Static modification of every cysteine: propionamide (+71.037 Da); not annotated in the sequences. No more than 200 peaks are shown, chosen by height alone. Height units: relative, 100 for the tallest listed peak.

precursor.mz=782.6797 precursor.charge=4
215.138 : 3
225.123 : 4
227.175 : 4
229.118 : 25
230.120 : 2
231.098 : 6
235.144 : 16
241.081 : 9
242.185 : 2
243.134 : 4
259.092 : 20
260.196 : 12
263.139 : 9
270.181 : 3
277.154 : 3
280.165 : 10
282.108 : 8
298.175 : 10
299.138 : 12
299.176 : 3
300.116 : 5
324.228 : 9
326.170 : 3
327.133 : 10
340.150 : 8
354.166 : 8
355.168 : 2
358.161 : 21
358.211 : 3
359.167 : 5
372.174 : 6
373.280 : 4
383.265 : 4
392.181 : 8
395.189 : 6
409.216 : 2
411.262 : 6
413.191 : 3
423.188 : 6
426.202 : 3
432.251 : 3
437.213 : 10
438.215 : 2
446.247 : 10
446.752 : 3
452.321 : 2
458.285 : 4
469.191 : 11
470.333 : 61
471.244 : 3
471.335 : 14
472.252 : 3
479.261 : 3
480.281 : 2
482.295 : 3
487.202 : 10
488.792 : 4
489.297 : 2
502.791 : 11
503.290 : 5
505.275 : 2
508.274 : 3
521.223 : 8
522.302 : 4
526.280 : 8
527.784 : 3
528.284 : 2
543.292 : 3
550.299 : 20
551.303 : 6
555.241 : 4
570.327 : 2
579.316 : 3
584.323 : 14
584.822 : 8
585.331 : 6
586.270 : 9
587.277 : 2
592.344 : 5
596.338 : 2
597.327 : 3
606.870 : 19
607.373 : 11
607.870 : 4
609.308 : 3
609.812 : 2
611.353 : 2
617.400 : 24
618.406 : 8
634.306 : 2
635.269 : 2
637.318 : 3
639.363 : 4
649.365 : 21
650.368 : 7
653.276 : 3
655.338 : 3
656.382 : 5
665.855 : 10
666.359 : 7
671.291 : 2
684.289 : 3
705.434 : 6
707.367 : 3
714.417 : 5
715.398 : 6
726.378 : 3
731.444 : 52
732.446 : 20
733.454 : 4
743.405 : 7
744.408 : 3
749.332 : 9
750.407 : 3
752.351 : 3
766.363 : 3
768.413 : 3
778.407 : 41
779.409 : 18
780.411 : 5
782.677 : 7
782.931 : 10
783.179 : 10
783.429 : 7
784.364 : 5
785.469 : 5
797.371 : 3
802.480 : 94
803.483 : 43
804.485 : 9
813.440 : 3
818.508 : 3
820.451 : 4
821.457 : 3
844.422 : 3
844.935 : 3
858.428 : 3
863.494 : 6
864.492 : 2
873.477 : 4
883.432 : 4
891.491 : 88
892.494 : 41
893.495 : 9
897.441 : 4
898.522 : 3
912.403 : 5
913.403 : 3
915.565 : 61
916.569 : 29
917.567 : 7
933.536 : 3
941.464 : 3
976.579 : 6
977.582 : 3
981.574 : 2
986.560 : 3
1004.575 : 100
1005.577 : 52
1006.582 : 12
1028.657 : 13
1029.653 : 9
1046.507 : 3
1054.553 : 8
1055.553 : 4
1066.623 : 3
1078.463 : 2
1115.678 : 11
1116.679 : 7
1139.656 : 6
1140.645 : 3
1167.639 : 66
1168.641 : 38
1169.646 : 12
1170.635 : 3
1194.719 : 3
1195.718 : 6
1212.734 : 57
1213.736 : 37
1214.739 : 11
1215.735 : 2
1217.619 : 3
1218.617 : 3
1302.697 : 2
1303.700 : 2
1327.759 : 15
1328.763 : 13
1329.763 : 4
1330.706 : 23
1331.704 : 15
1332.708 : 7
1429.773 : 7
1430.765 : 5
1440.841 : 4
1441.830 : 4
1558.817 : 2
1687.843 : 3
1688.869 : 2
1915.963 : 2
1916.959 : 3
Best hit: ADIHLVELLYYVEELDPSLLANFPLLK [0.99]
Share of listed intensity explained: 85%; Neutral mass: 3126.690 Da
Annotated peaks:
1004.58 b9
802.48 y7
891.49 b8
1167.64 b10
915.57 y8
470.33 y4
1212.73 y11
731.44 y6
1005.58 b9 isotope
803.48 y7 isotope
778.41 b7
892.49 b8 isotope
1168.64 b10 isotope
1213.74 y11 isotope
916.57 y8 isotope
229.12 internal DI
617.40 y5
1330.71 b11
649.37 b6
358.16 internal VEE
732.45 y6 isotope
259.09 internal EE
550.30 b5
606.87 y11++
779.41 b7 isotope
235.14 internal YV-CO
1331.70 b11 isotope
1327.76 y12
471.34 y4 isotope
584.32 b10++
1328.76 y12 isotope
1028.66 y9
260.20 y2
299.14 internal YY-CO
1169.65 b10 2nd isotope
1006.58 b9 2nd isotope
607.37 y11++ isotope
1115.68 y10
502.79 b9++
1214.74 y11 2nd isotope
280.17 internal PSL-H2O
782.93 precursor++++ isotope
327.13 internal YY
298.18 internal PSL
437.21 b4
783.18 precursor++++ 2nd isotope
487.20 internal EELD
665.86 b11++
446.25 b8++
263.14 internal YV
804.49 y7 2nd isotope
1029.65 y9 isotope
324.23 internal PLL
241.08 internal EE-H2O
893.50 b8 2nd isotope
354.17 internal EEL-H2O
282.11 internal DPS-H2O
392.18 internal YVE
340.15 internal VEE-H2O
521.22 internal YVEE
618.41 y5 isotope
584.82 b10++ isotope
666.36 b11++ isotope
1116.68 y10 isotope
1429.77 b12
783.43 precursor++++ 3rd isotope
917.57 y8 2nd isotope
650.37 b6 isotope
782.68 precursor++++
1332.71 b11 2nd isotope
976.58 a9
411.26 internal PSLL
231.10 internal EE-CO
551.30 b5 isotope
863.49 a8
372.17 internal EEL
300.12 internal DPS
359.17 internal VEE isotope
1430.77 b12 isotope
780.41 b7 2nd isotope
714.42 y6-NH3
503.29 b9++ isotope
227.18 internal LL
607.87 y11++ 2nd isotope
373.28 y3
522.30 a5
1440.84 y13
225.12 internal EL-H2O
1329.76 y12 2nd isotope
733.45 y6 2nd isotope
555.24 internal YYVE
243.13 internal EL
458.29 y8++
873.48 b8-H2O
215.14 internal EL-CO
299.18 internal PSL isotope
426.20 internal YYV
277.15 internal LY
482.30 internal PSLLA
986.56 b9-H2O
977.58 a9 isotope
1916.96 b16 isotope
326.17 internal LDP
471.24 internal VEEL
358.21 internal FPL
479.26 internal DIHL
1194.72 y11-H2O
844.42 b14++
472.25 internal NFPL
1687.84 b14
446.75 b8++ isotope
864.49 a8 isotope
230.12 internal DI isotope
1915.96 b16
409.22 a4
1558.82 b13
452.32 y4-H2O
1215.74 y11 3rd isotope
596.34 internal PSLLAN
242.19 y2-H2O
355.17 internal EEL-H2O isotope
438.22 b4 isotope

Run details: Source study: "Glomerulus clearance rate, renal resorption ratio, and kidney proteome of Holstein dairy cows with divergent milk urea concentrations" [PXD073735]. Species sampled: Bos taurus. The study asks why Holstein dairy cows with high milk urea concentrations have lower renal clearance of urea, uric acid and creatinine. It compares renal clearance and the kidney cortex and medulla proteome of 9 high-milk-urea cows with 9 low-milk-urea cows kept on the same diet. Experimental condition: strain: German Holstein; material: kidney cortex and medulla; medium: total mixed ration, 15% crude protein. Protease: trypsin. The instrument used was Q Exactive HF.